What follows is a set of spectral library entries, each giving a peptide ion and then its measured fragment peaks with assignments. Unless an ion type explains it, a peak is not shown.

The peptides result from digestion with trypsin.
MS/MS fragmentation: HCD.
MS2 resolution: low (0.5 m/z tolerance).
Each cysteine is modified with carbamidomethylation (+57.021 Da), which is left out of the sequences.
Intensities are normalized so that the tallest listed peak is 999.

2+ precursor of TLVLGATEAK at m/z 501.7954
  129.1|105 [y1-H2O]
  147.2|64 [y1]
  187.2|999 [a2]
  197.2|43 [b2-H2O]
  201.2|38 [y2-NH3]
  215.2|725 [b2]
  218.2|136 [y2]
  314.4|167 [b3]
  329.2|55 [y3-H2O]
  430.3|40 [y4-H2O]
  448.2|95 [y4]
  484.4|87 [b5]
  576.4|550 [y6]
  577.4|60 [y6 iso1]
  628.5|69 [a7]
  689.5|558 [y7]
  690.5|75 [y7 iso1]
  788.6|586 [y8]
  789.6|108 [y8 iso1]
Probability: 0.99

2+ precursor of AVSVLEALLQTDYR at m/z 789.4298
  143.2|266 [a2]
  175.2|201 [y1]
  240.3|334 [b3-H2O]
  338.2|562 [y2]
  554.4|300 [y4]
  599.4|183 [b6]
  682.4|333 [y5]
  780.2|403 [precursor-H2O++]
  795.6|358 [y6]
  979.8|273 [y8]
  1108.8|999 [y9]
  1221.8|643 [y10]
  1320.9|235 [y11]
Probability: 0.99

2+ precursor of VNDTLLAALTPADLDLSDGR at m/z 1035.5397
  214.3|236 [b2]
  232.2|269 [y2]
  547.4|354 [y5]
  775.6|414 [y7]
  780.5|470 [b8-H2O]
  798.6|264 [b8]
  1058.7|999 [y10]
  1059.7|366 [y10 iso1]
  1141.8|225 [y11-H2O]
  1159.8|986 [y11]
  1160.8|242 [y11 iso1]
  1272.9|615 [y12]
  1343.9|435 [y13]
  1414.9|548 [y14]
  1416.0|251 [y14 iso1]
Probability: 0.99

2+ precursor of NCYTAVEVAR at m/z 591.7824
  136.1|125 [Imm-Y]
  158.2|45 [y1-NH3]
  175.2|72 [y1]
  229.2|103 [y2-NH3]
  246.2|66 [y2]
  247.2|141 [a2]
  258.2|57 [b2-NH3]
  275.1|413 [b2]
  345.3|100 [y3]
  438.2|146 [b3]
  474.4|256 [y4]
  475.3|36 [y4 iso1]
  521.2|42 [b4-H2O]
  573.5|430 [y5]
  574.5|92 [y5 iso1]
  644.5|417 [y6]
  645.4|81 [y6 iso1]
  745.6|833 [y7]
  746.5|224 [y7 iso1]
  890.5|42 [y8-H2O]
  908.6|999 [y8]
  909.6|244 [y8 iso1]
  1068.7|47 [y9]
Probability: 0.99

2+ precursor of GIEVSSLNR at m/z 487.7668
  143.2|999 [a2]
  171.1|504 [b2]
  175.2|113 [y1]
  272.2|89 [a3 or y2-NH3]
  289.2|89 [y2]
  300.3|224 [b3]
  371.3|34 [a4]
  385.3|55 [y3-NH3]
  399.3|34 [b4]
  402.4|147 [y3]
  558.5|36 [y5-H2O]
  559.4|39 [y5-NH3]
  576.4|898 [y5]
  577.4|86 [y5 iso1]
  657.5|36 [y6-H2O]
  675.5|563 [y6]
  676.5|143 [y6 iso1]
  786.6|117 [y7-H2O]
  787.6|33 [y7-H2O iso1]
  804.6|738 [y7]
  805.6|113 [y7 iso1]
Probability: 0.99